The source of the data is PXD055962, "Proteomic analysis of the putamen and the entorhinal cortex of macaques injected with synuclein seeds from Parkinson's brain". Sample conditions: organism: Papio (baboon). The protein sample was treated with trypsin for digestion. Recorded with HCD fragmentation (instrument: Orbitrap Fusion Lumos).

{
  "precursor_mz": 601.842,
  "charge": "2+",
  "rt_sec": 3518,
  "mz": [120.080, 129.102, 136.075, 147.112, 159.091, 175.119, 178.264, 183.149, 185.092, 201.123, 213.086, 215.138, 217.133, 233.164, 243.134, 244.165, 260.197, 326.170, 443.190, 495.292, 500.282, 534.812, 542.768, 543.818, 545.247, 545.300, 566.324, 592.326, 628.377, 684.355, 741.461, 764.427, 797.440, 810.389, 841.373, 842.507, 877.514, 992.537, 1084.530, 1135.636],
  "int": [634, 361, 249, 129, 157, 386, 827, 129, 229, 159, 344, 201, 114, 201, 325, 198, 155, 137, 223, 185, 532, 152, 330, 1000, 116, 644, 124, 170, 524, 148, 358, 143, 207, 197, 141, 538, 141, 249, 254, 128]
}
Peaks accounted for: {"y1": 147.112, "y2": 260.197, "y6": 764.427, "y7": 877.514, "y8": 992.537, "y9(2+)": 545.300, "b3": 326.170, "y1-H2O": 129.102, "a2": 183.149, "imm. Y": 136.075}
Best candidate: LPDINVYQLK 0.99
Bonds covered: 6 of 9